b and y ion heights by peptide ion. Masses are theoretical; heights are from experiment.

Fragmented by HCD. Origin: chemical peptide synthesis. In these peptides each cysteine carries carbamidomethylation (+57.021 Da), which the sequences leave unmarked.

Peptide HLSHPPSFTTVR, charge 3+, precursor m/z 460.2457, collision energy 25
BEGIN PEAKS
175.119; 3 <y1>
238.124; 3 <b4++>
251.150; 8 <b2>
274.187; 1 <y2>
286.651; 2 <b5++>
335.177; 1 <b6++>
338.182; 4 <b3>
375.235; 1 <y3>
378.693; 2 <b7++>
404.222; 9 <y7++>
452.227; 1 <b8++>
452.748; 100 <y8++>
475.241; 24 <b4>
476.283; 3 <y4>
502.751; 1 <b9++>
521.277; 1 <y9++>
553.275; 1 <b10++>
564.793; 4 <y10++>
572.294; 1 <b5>
602.809; 1 <b11++>
621.336; 7 <y11++>
623.351; 3 <y5>
710.383; 6 <y6>
807.436; 15 <y7>
903.447; 1 <b8>
904.489; 5 <y8>
END PEAKS

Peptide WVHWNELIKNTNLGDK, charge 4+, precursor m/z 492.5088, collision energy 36
BEGIN PEAKS
147.113; 63 <y1>
216.626; 3 <y4++>
262.140; 34 <y2>
319.161; 100 <y3>
423.214; 57 <b3>
432.245; 65 <y4>
445.241; 34 <y8++>
501.783; 20 <y9++>
546.288; 27 <y5>
558.325; 5 <y10++>
561.293; 8 <y14+++>
609.293; 9 <b4>
622.846; 4 <y11++>
647.336; 29 <y6>
679.867; 5 <y12++>
723.336; 11 <b5>
761.379; 90 <y7>
772.907; 10 <y13++>
852.379; 20 <b6>
889.474; 49 <y8>
965.463; 10 <b7>
1002.558; 9 <y9>
1078.547; 11 <b8>
END PEAKS

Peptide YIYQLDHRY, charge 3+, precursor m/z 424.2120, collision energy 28
BEGIN PEAKS
182.081; 2 <y1>
238.124; 4 <y3++>
277.155; 12 <b2>
295.638; 2 <y4++>
338.182; 4 <y2>
352.180; 4 <y5++>
416.209; 23 <y6++>
475.241; 53 <y3>
497.741; 100 <y7++>
554.283; 31 <y8++>
568.277; 1 <b4>
590.268; 25 <y4>
703.352; 61 <y5>
831.411; 22 <y6>
994.474; 5 <y7>
END PEAKS

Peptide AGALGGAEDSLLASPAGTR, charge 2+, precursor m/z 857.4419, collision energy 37
BEGIN PEAKS
129.066; 34 <b2>
175.119; 54 <y1>
200.103; 78 <b3>
333.188; 13 <y3>
370.208; 11 <b5>
498.267; 9 <b7>
501.278; 84 <y5>
588.310; 72 <y6>
659.347; 90 <y7>
772.431; 76 <y8>
885.515; 34 <y9>
972.547; 98 <y10>
1087.574; 64 <y11>
1216.617; 50 <y12>
1287.654; 33 <y13>
1344.675; 48 <y14>
1401.697; 100 <y15>
END PEAKS

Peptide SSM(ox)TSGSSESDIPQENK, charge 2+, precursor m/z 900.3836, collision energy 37
BEGIN PEAKS
147.113; 4 <y1>
261.156; 13 <y2>
390.198; 10 <y3>
423.154; 3 <b4>
518.257; 3 <y4>
615.310; 100 <y5>
728.394; 8 <y6>
930.453; 2 <y8>
1290.581; 3 <y12>
END PEAKS

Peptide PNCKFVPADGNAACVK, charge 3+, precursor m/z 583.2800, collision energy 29
BEGIN PEAKS
147.113; 11 <y1>
212.103; 11 <b2>
246.181; 5 <y2>
324.152; 7 <b5++>
372.134; 11 <b3>
373.686; 13 <b6++>
406.212; 15 <y3>
422.213; 4 <b7++>
457.731; 6 <b8++>
477.249; 20 <y4>
500.229; 18 <b4>
501.737; 100 <y10++>
515.245; 7 <b9++>
543.755; 2 <b10++>
548.286; 17 <y5>
551.271; 5 <y11++>
600.777; 4 <b11++>
636.296; 4 <b12++>
647.297; 23 <b5>
662.329; 11 <y6>
671.814; 2 <b13++>
688.853; 3 <y13++>
719.350; 34 <y7>
746.365; 51 <b6>
768.869; 4 <y14++>
825.890; 6 <y15++>
834.377; 48 <y8>
905.415; 30 <y9>
914.455; 2 <b8>
1002.467; 53 <y10>
1086.504; 1 <b10>
1101.536; 2 <y11>
1248.604; 3 <y12>
END PEAKS

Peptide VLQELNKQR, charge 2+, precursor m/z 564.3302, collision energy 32
BEGIN PEAKS
175.119; 16 <y1>
213.160; 35 <b2>
273.161; 1 <y4++>
303.178; 14 <y2>
329.703; 2 <y5++>
341.218; 17 <b3>
394.225; 5 <y6++>
431.272; 12 <y3>
458.254; 72 <y7++>
470.261; 11 <b4>
514.796; 100 <y8++>
545.315; 37 <y4>
583.345; 2 <b5>
658.399; 44 <y5>
697.388; 1 <b6>
787.442; 73 <y6>
825.483; 1 <b7>
915.501; 94 <y7>
953.541; 2 <b8>
1028.585; 8 <y8>
END PEAKS

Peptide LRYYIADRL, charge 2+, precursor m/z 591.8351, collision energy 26
BEGIN PEAKS
132.102; 1 <y1>
270.192; 4 <b2>
288.203; 20 <y2>
433.256; 1 <b3>
457.243; 1 <y7++>
474.267; 3 <y4>
526.288; 10 <b8++>
535.293; 100 <y8++>
587.351; 3 <y5>
596.319; 2 <b4>
709.403; 3 <b5>
750.414; 3 <y6>
780.440; 2 <b6>
895.467; 22 <b7>
913.478; 13 <y7>
END PEAKS

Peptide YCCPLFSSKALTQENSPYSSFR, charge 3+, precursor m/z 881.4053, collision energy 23
BEGIN PEAKS
175.119; 8 <y1>
324.101; 25 <b2>
484.132; 18 <b3>
607.770; 6 <b10++>
607.775; 6 <y10++>
756.367; 16 <y6>
841.337; 10 <b6>
843.387; 17 <b14++>
843.400; 17 <y7>
857.923; 8 <y15++>
901.439; 17 <y16++>
943.924; 11 <b16++>
957.442; 11 <y8>
974.974; 8 <y17++>
1031.516; 6 <y18++>
1080.042; 100 <y19++>
1086.485; 9 <y9>
1160.057; 41 <y20++>
1214.533; 9 <b10>
1214.544; 9 <y10>
1315.591; 10 <y11>
1428.665; 6 <b12>
1428.675; 6 <y12>
END PEAKS

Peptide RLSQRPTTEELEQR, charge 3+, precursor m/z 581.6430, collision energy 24
BEGIN PEAKS
175.119; 8 <y1>
303.178; 51 <y2>
321.196; 10 <b5++>
535.291; 8 <b9++>
545.304; 6 <y4>
599.812; 11 <b10++>
656.354; 4 <b11++>
674.347; 6 <y5>
720.876; 100 <b12++>
784.905; 11 <b13++>
793.910; 12 <y13++>
904.437; 3 <y7>
1102.537; 6 <y9>
END PEAKS

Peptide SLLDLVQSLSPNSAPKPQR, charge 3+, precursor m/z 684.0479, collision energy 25
BEGIN PEAKS
201.123; 24 <b2>
313.193; 1 <y5++>
314.207; 8 <b3>
400.230; 3 <y3>
429.234; 19 <b4>
497.775; 12 <y9++>
541.291; 27 <y10++>
542.318; 18 <b5>
597.833; 22 <y11++>
625.378; 4 <y5>
641.349; 54 <y12++>
705.378; 100 <y13++>
754.913; 59 <y14++>
769.445; 5 <b7>
811.455; 19 <y15++>
856.477; 3 <b8>
868.968; 38 <y16++>
925.510; 25 <y17++>
994.543; 3 <y9>
1081.575; 3 <y10>
1281.691; 1 <y12>
END PEAKS